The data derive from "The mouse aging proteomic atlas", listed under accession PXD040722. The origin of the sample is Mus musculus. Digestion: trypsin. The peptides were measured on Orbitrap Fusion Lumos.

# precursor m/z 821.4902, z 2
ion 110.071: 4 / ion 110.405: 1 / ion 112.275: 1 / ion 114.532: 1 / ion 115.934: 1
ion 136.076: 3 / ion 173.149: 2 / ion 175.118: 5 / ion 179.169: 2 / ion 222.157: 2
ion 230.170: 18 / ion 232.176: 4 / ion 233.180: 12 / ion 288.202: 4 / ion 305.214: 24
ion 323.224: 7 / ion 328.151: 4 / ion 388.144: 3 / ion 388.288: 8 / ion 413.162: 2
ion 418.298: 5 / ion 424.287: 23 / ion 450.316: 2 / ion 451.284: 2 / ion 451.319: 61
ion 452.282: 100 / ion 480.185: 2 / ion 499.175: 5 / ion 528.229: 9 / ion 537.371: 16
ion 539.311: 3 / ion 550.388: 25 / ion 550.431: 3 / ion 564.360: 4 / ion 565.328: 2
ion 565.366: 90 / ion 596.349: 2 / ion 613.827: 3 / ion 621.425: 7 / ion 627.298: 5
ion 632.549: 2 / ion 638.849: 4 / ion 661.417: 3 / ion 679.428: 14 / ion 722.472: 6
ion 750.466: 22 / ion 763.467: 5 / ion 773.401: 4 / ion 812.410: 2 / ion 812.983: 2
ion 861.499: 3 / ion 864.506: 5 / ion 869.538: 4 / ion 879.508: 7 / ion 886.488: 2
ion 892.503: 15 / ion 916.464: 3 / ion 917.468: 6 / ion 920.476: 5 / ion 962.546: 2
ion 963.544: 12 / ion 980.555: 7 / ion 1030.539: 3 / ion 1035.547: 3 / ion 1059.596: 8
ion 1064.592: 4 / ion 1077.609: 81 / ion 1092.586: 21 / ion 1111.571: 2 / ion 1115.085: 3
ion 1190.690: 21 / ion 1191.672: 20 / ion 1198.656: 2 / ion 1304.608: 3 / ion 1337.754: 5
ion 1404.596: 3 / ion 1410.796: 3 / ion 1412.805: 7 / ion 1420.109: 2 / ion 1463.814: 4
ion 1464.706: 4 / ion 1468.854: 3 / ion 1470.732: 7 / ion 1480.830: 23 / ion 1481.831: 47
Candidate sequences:
  (+304.21)-FLPTEAEVK(+304.21) (99%)
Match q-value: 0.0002 | Source protein: Formin-like protein 3 (Fmnl3, Q6ZPF4) | Location: 684-692 | Observed mass: 1640.966 Da | Stretches of unproven order: none
Ion assignments: {"b(1)": 452.282, "b(2)": 565.366, "y(7)": 1077.609, "y(1)": 451.319, "y(2)": 550.388, "cleaved tag": 305.214, "a(1)": 424.287, "y(4)": 750.466, "y(8)": 1190.690, "b(7)": 1092.586, "a(2)": 537.371, "b(5)": 892.503, "y(3)": 679.428, "b(6)": 963.544, "int PTEAE": 528.229, "y(7)-H2O": 1059.596, "y(6)": 980.555, "y(5)": 879.508, "b(4)": 763.467, "int PTEAEV": 627.298, "int PTE": 328.151, "a(7)": 1064.592, "y(7)++": 539.311, "y(3)-H2O": 661.417, "y(5)-H2O": 861.499, "y(6)-H2O": 962.546}